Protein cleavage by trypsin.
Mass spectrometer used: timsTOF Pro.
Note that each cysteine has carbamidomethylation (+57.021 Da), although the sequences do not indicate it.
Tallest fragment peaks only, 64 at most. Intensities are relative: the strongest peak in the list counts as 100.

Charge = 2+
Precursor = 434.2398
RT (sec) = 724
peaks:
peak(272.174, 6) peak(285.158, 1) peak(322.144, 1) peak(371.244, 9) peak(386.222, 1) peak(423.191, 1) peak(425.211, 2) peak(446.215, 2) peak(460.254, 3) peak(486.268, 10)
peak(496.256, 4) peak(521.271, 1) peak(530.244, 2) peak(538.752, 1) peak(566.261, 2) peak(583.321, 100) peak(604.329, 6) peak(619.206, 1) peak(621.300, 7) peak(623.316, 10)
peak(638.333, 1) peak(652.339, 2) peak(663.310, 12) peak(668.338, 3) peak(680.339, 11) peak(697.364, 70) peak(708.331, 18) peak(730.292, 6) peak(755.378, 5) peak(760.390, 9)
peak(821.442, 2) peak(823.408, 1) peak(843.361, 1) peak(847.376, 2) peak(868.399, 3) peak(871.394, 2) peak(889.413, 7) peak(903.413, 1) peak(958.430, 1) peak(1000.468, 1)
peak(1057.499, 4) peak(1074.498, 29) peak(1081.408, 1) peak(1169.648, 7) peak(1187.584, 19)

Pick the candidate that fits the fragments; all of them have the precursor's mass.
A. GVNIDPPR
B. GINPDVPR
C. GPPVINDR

(B)
Looking at matched b and y ions, we get 1 for A, 6 for B and 0 for C.

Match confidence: 99%
Labelled peaks: [(272.174, "y2"), (285.158, "b3"), (371.244, "y3"), (486.268, "y4"), (583.321, "y5"), (680.339, "y6-NH3"), (697.364, "y6")]
Looks chimeric with: IIGQEHYDVAR, charge 3, m/z 434.23; its peaks: y4 460.254, y5 623.316, y9 1074.498, y10 1187.584